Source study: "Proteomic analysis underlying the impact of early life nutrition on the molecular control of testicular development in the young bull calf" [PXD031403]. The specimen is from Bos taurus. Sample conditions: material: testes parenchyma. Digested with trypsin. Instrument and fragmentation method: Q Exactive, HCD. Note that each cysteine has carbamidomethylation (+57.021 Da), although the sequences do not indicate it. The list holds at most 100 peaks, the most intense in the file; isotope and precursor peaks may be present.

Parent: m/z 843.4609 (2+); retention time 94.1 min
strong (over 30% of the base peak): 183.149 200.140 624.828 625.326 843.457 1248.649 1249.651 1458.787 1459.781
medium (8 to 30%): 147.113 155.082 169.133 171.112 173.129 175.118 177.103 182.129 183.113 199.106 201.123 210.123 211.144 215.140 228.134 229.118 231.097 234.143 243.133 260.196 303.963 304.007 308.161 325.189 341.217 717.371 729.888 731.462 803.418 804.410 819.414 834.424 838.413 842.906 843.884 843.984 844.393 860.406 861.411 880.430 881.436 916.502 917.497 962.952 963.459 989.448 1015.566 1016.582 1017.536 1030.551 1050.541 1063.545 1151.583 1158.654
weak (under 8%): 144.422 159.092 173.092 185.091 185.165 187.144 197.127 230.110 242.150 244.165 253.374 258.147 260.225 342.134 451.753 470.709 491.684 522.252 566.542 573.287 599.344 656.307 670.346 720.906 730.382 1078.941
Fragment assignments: 147.113 (y1 +K), 260.196 (y2 +L), 717.371 (y6), 880.430 (y7 +Y), 1050.541 (y9 +GI), 1151.583 (y10 +T), 1248.649 (y11 +P), 624.828 (y11^2), 1458.787 (y13 +PL), 729.888 (y13^2), 228.134 (b2 +QV), 325.189 (b3 +P), 210.123 (b2-18), 308.161 (b3-17), 200.140 (a2), 843.457 (parent^2), 169.133 (internal-VP-28), 171.112 (internal-GI), 183.149 (internal-PL-28), 197.127 (internal-VP), 199.106 (internal-PT), 201.123 (internal-LD-28), 211.144 (internal-PL), 229.118 (internal-LD), 625.326 (y11^2 M+1), 881.436 (y7 M+1), 1249.651 (y11 M+1), 1459.781 (y13 M+1)
Matches: {"QVPLPTGIYNLDDLK": "99%"}
Modifications: none; Elemental formula: C77H124N18O24; Calculated monoisotopic mass: 1684.9036 Da; Precursor error: +2.2 ppm; Explained intensity: 57%; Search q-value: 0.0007; Order not shown by the fragments: Q1-V2, G7-I8, N10-D13